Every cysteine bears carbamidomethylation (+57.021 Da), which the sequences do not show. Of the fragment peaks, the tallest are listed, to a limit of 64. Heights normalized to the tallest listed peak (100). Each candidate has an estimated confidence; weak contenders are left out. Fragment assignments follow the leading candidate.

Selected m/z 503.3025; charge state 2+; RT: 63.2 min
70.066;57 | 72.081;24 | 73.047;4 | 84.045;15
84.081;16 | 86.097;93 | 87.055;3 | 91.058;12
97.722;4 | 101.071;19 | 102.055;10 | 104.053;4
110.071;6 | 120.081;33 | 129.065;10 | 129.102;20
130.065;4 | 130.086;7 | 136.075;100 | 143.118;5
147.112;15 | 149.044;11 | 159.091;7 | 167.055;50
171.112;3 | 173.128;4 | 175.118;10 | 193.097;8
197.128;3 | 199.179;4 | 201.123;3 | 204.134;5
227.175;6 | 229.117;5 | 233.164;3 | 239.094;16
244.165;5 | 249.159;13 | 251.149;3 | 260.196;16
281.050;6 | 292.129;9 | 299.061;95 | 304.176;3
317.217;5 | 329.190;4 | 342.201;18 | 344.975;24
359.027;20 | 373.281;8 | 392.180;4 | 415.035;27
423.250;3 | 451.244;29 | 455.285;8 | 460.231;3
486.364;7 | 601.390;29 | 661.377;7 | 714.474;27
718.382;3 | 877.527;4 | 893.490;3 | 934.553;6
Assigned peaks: [(147.112, "y1"), (260.196, "y2"), (373.281, "y3"), (486.364, "y4"), (714.474, "y6"), (877.527, "y7"), (292.129, "b2"), (129.102, "y1-H2O"), (130.086, "y1-NH3"), (101.071, "a1"), (342.201, "int VEL"), (392.180, "int YVE"), (455.285, "int VELL"), (72.081, "V immonium"), (84.045, "E-H2O immonium"), (84.081, "K-NH3 immonium"), (86.097, "L/I immonium"), (102.055, "E immonium"), (136.075, "Y immonium")]
Match: QYVELLIK
How sure: firm, 98%
Chemical formula: C48H80N10O13
Monoisotopic mass: 1004.5906 Da
Error: -0.2 ppm
Share of listed intensity explained: 43%
Backbone bonds with an ion: 6 of 7
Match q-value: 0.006
Observed mass: 1004.590 Da
Stretches of unproven order: V3-E4

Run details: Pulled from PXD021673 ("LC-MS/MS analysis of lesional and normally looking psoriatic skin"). The sample originates from Homo sapiens. Recorded for this sample: material: healthy skin; clinical group: healthy volunteer. Proteins were digested with trypsin. Acquired on Q Exactive with HCD.